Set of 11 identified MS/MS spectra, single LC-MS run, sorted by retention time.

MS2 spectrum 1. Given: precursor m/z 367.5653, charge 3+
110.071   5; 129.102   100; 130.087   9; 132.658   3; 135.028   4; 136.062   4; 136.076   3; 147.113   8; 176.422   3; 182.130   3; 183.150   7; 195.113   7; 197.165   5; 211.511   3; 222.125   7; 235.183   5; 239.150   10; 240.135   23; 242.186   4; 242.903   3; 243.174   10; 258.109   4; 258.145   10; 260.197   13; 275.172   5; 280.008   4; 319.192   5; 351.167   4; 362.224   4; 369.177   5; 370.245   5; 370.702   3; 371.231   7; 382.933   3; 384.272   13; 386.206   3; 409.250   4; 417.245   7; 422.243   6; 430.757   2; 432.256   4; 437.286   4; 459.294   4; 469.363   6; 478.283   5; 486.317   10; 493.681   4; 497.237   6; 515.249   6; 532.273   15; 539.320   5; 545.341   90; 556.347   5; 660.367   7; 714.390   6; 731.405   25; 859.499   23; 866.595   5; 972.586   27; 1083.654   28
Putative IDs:
1. KIKADLREK (secure, 99%)
PTMs: none
Bonds covered: 7 of 8
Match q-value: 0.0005
Organism: Homo sapiens
Observed mass: 1099.674 Da
Explained peaks: 129.102 (y(1)-H2O) | 130.087 (y(1)-NH3) | 147.113 (y(1)) | 242.186 (b(2)) | 258.145 (y(2)-H2O) | 432.256 (y(3)) | 478.283 (y(8)-NH3^2) | 539.320 (b(5)-NH3) | 545.341 (y(4)) | 556.347 (b(5)) | 660.367 (y(5)) | 731.405 (y(6)) | 859.499 (y(7)) | 972.586 (y(8))

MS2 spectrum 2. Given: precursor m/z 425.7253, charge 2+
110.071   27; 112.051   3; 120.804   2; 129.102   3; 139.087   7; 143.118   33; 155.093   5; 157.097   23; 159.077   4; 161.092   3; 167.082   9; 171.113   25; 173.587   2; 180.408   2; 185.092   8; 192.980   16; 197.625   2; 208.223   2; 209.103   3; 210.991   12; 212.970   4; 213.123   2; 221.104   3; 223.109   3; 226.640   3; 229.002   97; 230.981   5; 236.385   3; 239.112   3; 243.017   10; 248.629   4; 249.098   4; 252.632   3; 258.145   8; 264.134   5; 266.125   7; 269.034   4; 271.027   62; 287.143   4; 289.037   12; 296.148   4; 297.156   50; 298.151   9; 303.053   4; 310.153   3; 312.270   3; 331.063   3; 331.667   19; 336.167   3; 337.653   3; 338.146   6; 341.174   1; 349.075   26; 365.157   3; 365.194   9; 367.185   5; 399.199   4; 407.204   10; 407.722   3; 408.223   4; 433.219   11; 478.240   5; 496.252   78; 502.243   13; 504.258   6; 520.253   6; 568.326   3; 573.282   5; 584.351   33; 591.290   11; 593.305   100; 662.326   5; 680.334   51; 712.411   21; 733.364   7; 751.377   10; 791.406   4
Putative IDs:
1. VASPPTHAA (secure, 99%)
PTMs: none
Bonds covered: 7 of 8
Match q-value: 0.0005
Organism: Homo sapiens
Observed mass: 849.436 Da
Explained peaks: 110.071 (immonium H) | 143.118 (a(2)) | 157.097 (SP-CO internal) | 159.077 (AS internal) | 161.092 (y(2)) | 167.082 (SP-H2O internal) | 171.113 (b(2)) | 185.092 (SP internal) | 209.103 (HA internal) | 221.104 (TH-H2O internal) | 239.112 (TH internal) | 248.629 (y(5)^2) | 258.145 (b(3)) | 297.156 (y(6)^2) | 298.151 (y(3)) | 310.153 (THA internal) | 331.667 (y(7)-H2O^2) | 336.167 (PTH internal) | 367.185 (y(8)-H2O^2) | 399.199 (y(4)) | 407.204 (PTHA internal) | 433.219 (PPTH internal) | 478.240 (y(5)-H2O) | 496.252 (y(5)) | 504.258 (PPTHA internal) | 593.305 (y(6)) | 662.326 (y(7)-H2O) | 680.334 (y(7)) | 733.364 (y(8)-H2O) | 751.377 (y(8))

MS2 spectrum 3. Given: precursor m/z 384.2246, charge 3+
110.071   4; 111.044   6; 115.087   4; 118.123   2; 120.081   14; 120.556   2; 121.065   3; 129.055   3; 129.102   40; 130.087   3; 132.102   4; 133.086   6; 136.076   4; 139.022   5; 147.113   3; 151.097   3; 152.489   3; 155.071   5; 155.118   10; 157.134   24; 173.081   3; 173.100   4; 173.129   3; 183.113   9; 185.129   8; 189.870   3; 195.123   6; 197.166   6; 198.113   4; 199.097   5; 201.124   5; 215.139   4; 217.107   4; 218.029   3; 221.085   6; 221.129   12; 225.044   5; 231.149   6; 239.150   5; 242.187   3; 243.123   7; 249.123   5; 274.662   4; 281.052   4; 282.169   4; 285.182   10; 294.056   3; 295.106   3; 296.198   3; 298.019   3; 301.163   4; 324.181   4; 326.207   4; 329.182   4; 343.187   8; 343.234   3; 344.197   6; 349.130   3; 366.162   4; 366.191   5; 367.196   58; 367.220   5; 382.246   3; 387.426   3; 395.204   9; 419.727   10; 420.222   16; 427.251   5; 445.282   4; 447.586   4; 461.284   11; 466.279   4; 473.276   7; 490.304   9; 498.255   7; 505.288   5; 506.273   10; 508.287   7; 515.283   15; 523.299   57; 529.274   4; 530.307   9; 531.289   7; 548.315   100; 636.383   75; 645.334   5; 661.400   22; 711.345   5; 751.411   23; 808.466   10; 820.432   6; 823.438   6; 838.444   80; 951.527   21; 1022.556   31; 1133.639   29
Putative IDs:
1. KALSDLGRYK (secure, 99%)
PTMs: none
Bonds covered: 8 of 9
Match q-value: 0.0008
Organism: Homo sapiens
Observed mass: 1149.652 Da
Explained peaks: 129.102 (y(1)-H2O) | 130.087 (y(1)-NH3) | 136.076 (immonium Y) | 147.113 (y(1)) | 183.113 (b(2)-NH3) | 296.198 (b(3)-NH3) | 382.246 (b(4)-H2O) | 419.727 (y(7)^2) | 466.279 (y(3)) | 498.255 (b(5)-NH3) | 505.288 (y(4)-H2O) | 506.273 (y(4)-NH3) | 515.283 (b(5)) | 523.299 (y(4)) | 636.383 (y(5)) | 751.411 (y(6)) | 820.432 (y(7)-H2O) | 838.444 (y(7)) | 951.527 (y(8)) | 1022.556 (y(9))
Probably mixed in: KLTFISGRTK/3 at m/z 384.24, with 242.187 (b(2)) | 343.234 (b(3)) | 461.284 (y(4)) | 490.304 (b(4)) | 548.315 (y(5)) | 661.400 (y(6)) | 808.466 (y(7))

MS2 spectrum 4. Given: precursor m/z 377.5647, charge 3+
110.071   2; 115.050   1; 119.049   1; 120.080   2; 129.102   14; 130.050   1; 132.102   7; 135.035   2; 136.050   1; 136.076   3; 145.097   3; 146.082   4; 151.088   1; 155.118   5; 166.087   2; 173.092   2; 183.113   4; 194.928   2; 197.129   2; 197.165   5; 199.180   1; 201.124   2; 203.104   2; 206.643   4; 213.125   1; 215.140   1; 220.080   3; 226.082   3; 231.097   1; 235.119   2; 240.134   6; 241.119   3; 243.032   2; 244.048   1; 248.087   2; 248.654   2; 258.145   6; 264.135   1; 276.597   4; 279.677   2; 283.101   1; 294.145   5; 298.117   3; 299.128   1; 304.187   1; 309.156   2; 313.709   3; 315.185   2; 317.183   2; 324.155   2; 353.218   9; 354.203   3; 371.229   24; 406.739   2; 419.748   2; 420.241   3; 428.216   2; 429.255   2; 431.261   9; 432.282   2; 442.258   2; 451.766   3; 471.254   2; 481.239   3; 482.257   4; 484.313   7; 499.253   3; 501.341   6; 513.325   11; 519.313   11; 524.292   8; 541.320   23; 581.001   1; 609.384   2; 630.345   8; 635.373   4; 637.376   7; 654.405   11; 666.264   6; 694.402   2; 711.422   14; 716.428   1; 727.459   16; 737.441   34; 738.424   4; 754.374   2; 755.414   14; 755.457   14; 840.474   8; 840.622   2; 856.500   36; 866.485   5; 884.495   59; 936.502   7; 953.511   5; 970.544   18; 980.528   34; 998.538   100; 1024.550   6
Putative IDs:
1. KELLQSKTAL (secure, 99%)
PTMs: none
Bonds covered: 7 of 9
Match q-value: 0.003
Organism: Homo sapiens
Observed mass: 1129.672 Da
Explained peaks: 132.102 (y(1)) | 240.134 (b(2)-H2O) | 241.119 (b(2)-NH3) | 258.145 (b(2)) | 304.187 (y(3)) | 315.185 (y(6)-H2O^2) | 353.218 (b(3)-H2O) | 354.203 (b(3)-NH3) | 371.229 (b(3)) | 432.282 (y(4)) | 484.313 (b(4)) | 519.313 (y(5)) | 630.345 (y(6)-NH3)

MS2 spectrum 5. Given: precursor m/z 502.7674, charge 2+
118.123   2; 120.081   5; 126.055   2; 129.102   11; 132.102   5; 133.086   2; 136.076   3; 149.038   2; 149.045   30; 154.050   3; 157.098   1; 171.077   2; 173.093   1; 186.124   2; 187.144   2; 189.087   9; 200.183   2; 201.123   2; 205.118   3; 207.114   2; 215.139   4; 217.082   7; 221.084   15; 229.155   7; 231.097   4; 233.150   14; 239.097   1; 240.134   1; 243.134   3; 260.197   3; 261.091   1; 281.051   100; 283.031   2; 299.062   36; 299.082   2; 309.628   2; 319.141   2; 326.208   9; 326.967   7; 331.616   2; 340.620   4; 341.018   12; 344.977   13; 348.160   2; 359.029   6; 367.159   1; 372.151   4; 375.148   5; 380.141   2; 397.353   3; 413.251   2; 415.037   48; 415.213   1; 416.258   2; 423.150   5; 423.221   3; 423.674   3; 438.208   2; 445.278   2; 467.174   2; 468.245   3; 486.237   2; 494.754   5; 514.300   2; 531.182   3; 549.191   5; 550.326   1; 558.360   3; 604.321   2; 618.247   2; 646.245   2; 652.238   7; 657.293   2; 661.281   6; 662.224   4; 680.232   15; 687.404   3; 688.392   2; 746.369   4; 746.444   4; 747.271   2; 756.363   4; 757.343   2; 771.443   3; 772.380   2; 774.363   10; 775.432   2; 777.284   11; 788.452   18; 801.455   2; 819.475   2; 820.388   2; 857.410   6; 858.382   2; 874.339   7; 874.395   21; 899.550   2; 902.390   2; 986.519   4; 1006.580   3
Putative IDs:
1. SETEINAKL (probable, 90%)
PTMs: none
Bonds covered: 6 of 8
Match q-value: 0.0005
Organism: Homo sapiens
Observed mass: 1003.520 Da
Explained peaks: 132.102 (y(1)) | 189.087 (a(2)) | 217.082 (b(2)) | 260.197 (y(2)) | 445.278 (y(4)) | 558.360 (y(5)) | 687.404 (y(6)) | 788.452 (y(7))

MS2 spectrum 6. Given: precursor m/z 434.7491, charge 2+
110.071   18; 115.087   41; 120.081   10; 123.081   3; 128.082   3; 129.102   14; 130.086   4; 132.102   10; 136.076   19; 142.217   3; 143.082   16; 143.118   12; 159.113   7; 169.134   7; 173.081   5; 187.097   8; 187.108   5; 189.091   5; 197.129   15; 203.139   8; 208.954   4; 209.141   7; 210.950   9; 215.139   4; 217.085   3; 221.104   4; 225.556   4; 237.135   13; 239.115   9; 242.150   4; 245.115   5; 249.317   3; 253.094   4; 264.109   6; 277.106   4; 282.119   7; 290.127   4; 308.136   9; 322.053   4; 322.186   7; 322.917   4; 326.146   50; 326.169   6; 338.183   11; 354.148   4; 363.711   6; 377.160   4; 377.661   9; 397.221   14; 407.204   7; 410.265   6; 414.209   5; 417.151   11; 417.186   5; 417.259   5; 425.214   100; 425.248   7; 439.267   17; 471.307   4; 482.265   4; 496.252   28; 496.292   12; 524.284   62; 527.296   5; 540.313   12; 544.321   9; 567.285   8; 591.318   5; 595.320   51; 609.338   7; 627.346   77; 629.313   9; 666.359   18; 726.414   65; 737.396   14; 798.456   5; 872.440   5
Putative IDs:
1. AAVSTHVAL (secure, 99%)
PTMs: none
Bonds covered: 7 of 8
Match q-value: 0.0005
Organism: Homo sapiens
Observed mass: 867.484 Da
Explained peaks: 110.071 (immonium H) | 115.087 (a(2)) | 132.102 (y(1)) | 143.082 (b(2)) | 203.139 (y(2)) | 242.150 (b(3)) | 308.136 (STH-H2O internal) | 326.146 (STH internal) | 338.183 (THV internal) | 363.711 (y(7)^2) | 425.214 (VSTH internal) | 439.267 (y(4)) | 540.313 (y(5)) | 567.285 (b(6)) | 609.338 (y(6)-H2O) | 627.346 (y(6)) | 666.359 (b(7)) | 726.414 (y(7)) | 737.396 (b(8))

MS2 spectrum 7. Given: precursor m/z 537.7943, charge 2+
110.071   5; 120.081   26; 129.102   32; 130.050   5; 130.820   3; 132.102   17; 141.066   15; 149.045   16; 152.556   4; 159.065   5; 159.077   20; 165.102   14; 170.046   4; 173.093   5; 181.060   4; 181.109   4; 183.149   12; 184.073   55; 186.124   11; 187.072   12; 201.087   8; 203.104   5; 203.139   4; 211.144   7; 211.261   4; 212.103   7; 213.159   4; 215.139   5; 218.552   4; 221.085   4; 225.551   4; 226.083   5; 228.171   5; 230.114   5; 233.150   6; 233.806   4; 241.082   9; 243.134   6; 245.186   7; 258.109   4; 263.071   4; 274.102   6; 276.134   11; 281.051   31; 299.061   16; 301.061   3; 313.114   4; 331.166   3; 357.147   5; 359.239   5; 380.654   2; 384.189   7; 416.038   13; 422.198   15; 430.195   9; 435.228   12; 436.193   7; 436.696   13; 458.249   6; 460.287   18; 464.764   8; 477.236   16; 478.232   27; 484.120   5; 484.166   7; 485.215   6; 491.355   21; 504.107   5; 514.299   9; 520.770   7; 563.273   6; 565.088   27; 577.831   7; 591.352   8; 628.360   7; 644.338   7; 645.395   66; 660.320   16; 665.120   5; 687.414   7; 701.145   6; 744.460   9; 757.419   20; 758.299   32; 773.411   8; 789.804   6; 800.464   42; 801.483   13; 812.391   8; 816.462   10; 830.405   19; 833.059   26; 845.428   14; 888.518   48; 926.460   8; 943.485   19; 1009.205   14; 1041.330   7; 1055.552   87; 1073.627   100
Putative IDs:
1. GESGVGKTNLL (secure, 99%)
PTMs: none
Bonds covered: 6 of 10
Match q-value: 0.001
Organism: Homo sapiens
Observed mass: 1073.574 Da
Explained peaks: 132.102 (y(1)) | 159.077 (a(2)) | 187.072 (b(2)) | 245.186 (y(2)) | 274.102 (b(3)) | 313.114 (b(4)-H2O) | 430.195 (b(5)) | 628.360 (y(6)-NH3) | 645.395 (y(6)) | 744.460 (y(7)) | 801.483 (y(8)) | 812.391 (b(9)-H2O) | 830.405 (b(9)) | 888.518 (y(9)) | 926.460 (b(10)-NH3) | 943.485 (b(10))
Probably mixed in: QEENITRAL/2 at m/z 537.28, with 203.139 (y(2)) | 258.109 (b(2)) | 359.239 (y(3)) | 460.287 (y(4)) | 687.414 (y(6)) | 816.462 (y(7))

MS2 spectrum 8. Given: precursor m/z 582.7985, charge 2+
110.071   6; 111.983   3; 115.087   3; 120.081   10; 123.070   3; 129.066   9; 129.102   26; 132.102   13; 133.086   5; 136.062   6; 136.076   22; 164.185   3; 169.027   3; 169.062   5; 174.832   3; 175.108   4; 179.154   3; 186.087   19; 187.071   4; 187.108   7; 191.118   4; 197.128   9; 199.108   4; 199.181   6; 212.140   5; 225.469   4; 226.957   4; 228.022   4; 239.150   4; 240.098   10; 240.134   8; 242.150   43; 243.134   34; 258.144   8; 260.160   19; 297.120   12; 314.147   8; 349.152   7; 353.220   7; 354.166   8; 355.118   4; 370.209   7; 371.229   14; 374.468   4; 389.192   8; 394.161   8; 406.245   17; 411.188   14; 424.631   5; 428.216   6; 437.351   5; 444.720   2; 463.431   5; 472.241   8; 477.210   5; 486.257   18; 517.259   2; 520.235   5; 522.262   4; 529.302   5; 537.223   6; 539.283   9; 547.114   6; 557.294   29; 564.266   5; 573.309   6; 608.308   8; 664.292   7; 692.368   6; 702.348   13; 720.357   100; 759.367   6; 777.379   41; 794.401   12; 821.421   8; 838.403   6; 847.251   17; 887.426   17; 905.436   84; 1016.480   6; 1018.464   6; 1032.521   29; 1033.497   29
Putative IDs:
1. KEIDAYGQQL (secure, 99%)
PTMs: none
Bonds covered: 8 of 9
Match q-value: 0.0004
Organism: Homo sapiens
Observed mass: 1163.582 Da
Explained peaks: 132.102 (y(1)) | 136.076 (immonium Y) | 186.087 (GQ internal) | 187.071 (DA internal) | 240.134 (b(2)-H2O) | 242.150 (y(2)-H2O) | 243.134 (y(2)-NH3) | 258.144 (b(2)) | 260.160 (y(2)) | 314.147 (GQQ internal) | 349.152 (YGQ internal) | 353.220 (b(3)-H2O) | 370.209 (y(3)-H2O) | 371.229 (b(3)) | 389.192 (b(7)^2) | 428.216 (y(4)-NH3) | 477.210 (YGQQ internal) | 486.257 (b(4)) | 529.302 (a(5)) | 539.283 (b(5)-H2O) | 557.294 (b(5)) | 608.308 (y(5)) | 702.348 (b(6)-H2O) | 720.357 (b(6)) | 759.367 (b(7)-H2O) | 777.379 (b(7)) | 887.426 (b(8)-H2O) | 905.436 (b(8)) | 1033.497 (b(9))

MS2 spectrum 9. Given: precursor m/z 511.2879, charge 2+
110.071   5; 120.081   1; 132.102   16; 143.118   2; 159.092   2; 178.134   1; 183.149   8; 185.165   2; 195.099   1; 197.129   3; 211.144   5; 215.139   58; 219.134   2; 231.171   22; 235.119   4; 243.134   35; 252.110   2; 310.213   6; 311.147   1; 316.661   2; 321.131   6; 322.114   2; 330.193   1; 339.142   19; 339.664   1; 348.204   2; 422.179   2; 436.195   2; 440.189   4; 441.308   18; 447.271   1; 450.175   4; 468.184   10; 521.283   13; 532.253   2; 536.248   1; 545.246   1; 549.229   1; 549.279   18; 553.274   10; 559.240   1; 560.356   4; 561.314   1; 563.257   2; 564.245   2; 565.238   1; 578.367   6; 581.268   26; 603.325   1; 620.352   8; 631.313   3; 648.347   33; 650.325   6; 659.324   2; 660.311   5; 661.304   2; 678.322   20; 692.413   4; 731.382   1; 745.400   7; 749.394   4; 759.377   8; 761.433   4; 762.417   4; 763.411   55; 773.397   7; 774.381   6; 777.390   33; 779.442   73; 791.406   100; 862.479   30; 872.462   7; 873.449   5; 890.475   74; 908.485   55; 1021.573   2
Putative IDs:
1. IESNHPIVL (secure, 99%)
PTMs: none
Bonds covered: 8 of 8
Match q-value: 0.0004
Organism: Homo sapiens
Observed mass: 1020.561 Da
Explained peaks: 110.071 (immonium H) | 132.102 (y(1)) | 183.149 (PI-CO internal) | 211.144 (PI internal) | 215.139 (a(2)) | 231.171 (y(2)) | 235.119 (HP internal) | 243.134 (b(2)) | 252.110 (NH internal) | 310.213 (PIV internal) | 321.131 (SNH-H2O internal) | 339.142 (SNH internal) | 339.664 (b(6)^2) | 348.204 (HPI internal) | 436.195 (SNHP internal) | 441.308 (y(4)) | 447.271 (HPIV internal) | 468.184 (ESNH internal) | 553.274 (a(5)) | 563.257 (b(5)-H2O) | 564.245 (b(5)-NH3) | 578.367 (y(5)) | 581.268 (b(5)) | 650.325 (a(6)) | 660.311 (b(6)-H2O) | 678.322 (b(6)) | 692.413 (y(6)) | 761.433 (y(7)-H2O) | 762.417 (y(7)-NH3) | 763.411 (a(7)) | 773.397 (b(7)-H2O) | 774.381 (b(7)-NH3) | 779.442 (y(7)) | 791.406 (b(7)) | 862.479 (a(8)) | 872.462 (b(8)-H2O) | 873.449 (b(8)-NH3) | 890.475 (b(8)) | 908.485 (y(8)) | 1021.573 (prec)

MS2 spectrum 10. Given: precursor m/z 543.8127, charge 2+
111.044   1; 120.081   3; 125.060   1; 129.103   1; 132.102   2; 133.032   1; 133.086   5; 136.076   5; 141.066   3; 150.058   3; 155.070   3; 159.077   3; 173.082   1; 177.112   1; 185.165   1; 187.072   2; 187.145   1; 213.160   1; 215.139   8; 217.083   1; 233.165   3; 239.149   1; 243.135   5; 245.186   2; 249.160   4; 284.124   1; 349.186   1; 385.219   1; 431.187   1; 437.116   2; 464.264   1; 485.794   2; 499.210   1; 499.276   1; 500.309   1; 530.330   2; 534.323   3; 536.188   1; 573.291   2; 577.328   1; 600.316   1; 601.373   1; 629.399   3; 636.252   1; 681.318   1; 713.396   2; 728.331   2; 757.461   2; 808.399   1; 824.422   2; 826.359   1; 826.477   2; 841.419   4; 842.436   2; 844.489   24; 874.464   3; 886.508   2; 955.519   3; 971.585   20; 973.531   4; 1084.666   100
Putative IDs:
1. LESQVRELL (secure, 98%)
PTMs: none
Bonds covered: 8 of 8
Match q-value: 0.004
Organism: Homo sapiens
Observed mass: 1085.611 Da
Explained peaks: 132.102 (y(1)) | 215.139 (a(2)) | 243.135 (b(2)) | 245.186 (y(2)) | 385.219 (VRE internal) | 530.330 (y(4)) | 629.399 (y(5)) | 713.396 (b(6)) | 757.461 (y(6)) | 824.422 (b(7)-H2O) | 826.477 (y(7)-H2O) | 842.436 (b(7)) | 844.489 (y(7)) | 955.519 (b(8)) | 973.531 (y(8))

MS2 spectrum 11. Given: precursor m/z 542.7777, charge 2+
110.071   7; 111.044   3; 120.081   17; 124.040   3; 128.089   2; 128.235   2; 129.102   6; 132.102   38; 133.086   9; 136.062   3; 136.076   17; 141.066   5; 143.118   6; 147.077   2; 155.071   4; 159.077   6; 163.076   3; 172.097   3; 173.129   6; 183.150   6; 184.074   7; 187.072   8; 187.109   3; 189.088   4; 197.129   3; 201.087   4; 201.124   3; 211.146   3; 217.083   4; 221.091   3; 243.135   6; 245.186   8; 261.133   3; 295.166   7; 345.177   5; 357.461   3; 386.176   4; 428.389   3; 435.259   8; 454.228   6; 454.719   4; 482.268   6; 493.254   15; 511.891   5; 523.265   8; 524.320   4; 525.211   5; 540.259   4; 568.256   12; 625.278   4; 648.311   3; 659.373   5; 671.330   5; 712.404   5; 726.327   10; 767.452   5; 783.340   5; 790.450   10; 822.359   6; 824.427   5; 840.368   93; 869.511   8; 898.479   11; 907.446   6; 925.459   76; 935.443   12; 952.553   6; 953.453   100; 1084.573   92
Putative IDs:
1. GEMLHGTGGLL (secure, 99%)
PTMs: none
Bonds covered: 7 of 10
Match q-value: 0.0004
Organism: Homo sapiens
Observed mass: 1083.541 Da
Explained peaks: 110.071 (immonium H) | 132.102 (y(1)) | 159.077 (a(2)) | 187.072 (b(2)) | 245.186 (y(2)) | 540.259 (a(5)) | 568.256 (b(5)) | 625.278 (b(6)) | 726.327 (b(7)) | 783.340 (b(8)) | 822.359 (b(9)-H2O) | 840.368 (b(9)) | 898.479 (y(9)) | 925.459 (a(10)) | 935.443 (b(10)-H2O) | 953.453 (b(10))

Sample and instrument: The specimen is from Homo sapiens. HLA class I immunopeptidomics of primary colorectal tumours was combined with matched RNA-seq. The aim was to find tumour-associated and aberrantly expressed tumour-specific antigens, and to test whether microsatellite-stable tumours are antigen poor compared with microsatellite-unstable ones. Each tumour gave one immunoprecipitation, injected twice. The sample: material: primary tumor tissue (colon); clinical group: colorectal adenocarcinoma; extract: HLA class I peptides (W6/32 immunoprecipitation). Take into account that no protease digestion was applied to these peptides. The spectra were recorded on Orbitrap Ascend.